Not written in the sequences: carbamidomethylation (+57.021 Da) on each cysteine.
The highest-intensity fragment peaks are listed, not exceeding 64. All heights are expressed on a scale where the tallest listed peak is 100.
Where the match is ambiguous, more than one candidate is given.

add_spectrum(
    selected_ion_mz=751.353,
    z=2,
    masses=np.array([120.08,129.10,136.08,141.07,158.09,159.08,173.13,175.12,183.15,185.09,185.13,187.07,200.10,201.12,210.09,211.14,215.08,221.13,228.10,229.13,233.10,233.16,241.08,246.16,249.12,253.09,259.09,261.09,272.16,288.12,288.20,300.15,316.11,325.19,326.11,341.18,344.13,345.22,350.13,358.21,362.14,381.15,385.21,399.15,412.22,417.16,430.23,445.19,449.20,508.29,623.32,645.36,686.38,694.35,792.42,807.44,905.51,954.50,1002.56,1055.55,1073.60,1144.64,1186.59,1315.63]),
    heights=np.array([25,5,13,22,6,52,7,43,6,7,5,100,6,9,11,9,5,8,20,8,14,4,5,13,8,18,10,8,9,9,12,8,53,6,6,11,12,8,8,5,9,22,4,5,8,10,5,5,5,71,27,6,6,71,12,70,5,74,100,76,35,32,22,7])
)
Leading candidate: GEEMTFLADYVAR - 99%
Matched intensity: 65% | Cleavages seen: 11 of 12 | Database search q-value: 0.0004 | Precursor neutral mass: 1500.691 Da
Annotated peaks: 120.08 (imm F), 136.08 (imm Y), 158.09 (y1-NH3), 159.08 (a2), 175.12 (y1), 185.13 (LA internal), 187.07 (b2), 215.08 (MT-H2O internal), 221.13 (TF-CO internal), 229.13 (y2-NH3), 233.10 (MT internal), 241.08 (EE-H2O internal), 246.16 (y2), 249.12 (TF internal), 259.09 (EE internal), 261.09 (EM internal), 288.12 (a3), 300.15 (LAD internal), 316.11 (b3), 345.22 (y3), 350.13 (ADY internal), 449.20 (ADYV internal), 508.29 (y4), 623.32 (y5), 694.35 (y6), 807.44 (y7), 954.50 (y8), 1055.55 (y9), 1186.59 (y10), 1315.63 (y11)

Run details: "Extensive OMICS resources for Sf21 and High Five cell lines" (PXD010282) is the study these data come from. The study covers Spodoptera frugiperda and Trichoplusia ni. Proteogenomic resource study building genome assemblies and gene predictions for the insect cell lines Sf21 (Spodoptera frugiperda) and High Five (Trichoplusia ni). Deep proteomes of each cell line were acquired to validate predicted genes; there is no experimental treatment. Sample details: strain: Sf21; material: cells; extract: tryptic peptides, high pH reversed-phase prefractionated; method: MaxQuant Andromeda peak list, HCD FTMS. Enzyme: trypsin. Fragment m/z values are singly charged equivalents where a charge could be assigned, and as recorded otherwise.